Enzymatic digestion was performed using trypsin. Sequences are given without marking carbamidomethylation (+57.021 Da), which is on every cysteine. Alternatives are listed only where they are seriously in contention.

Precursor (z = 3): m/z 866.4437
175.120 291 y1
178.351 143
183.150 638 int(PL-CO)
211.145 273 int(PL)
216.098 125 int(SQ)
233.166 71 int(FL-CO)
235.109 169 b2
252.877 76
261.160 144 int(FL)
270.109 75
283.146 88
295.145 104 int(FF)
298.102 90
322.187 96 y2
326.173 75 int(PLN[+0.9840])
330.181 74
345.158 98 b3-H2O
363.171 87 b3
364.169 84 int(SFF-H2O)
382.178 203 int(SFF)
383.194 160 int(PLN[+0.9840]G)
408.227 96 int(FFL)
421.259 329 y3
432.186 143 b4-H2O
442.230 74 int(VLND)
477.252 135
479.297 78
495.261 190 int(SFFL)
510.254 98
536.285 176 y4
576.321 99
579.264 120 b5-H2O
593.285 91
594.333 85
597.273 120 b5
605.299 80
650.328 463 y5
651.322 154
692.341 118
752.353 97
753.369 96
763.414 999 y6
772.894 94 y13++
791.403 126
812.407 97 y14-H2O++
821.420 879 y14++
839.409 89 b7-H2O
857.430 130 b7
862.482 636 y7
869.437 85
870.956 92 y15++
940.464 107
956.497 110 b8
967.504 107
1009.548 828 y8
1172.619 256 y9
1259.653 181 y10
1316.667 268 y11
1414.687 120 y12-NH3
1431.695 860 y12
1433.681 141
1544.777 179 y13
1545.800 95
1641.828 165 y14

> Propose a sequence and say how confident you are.
FSQSFFLVPLN[+0.9840]GSYFVLNDVFR
How sure: firm, 99%

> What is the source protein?
At1g13730 (At1g13730, Q9LMX6), residues 109 to 130.

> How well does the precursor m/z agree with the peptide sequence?
m/z calculated: 866.4407. Resulting error: +3.5 ppm.

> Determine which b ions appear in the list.
b2, b3, b5, b7 and b8.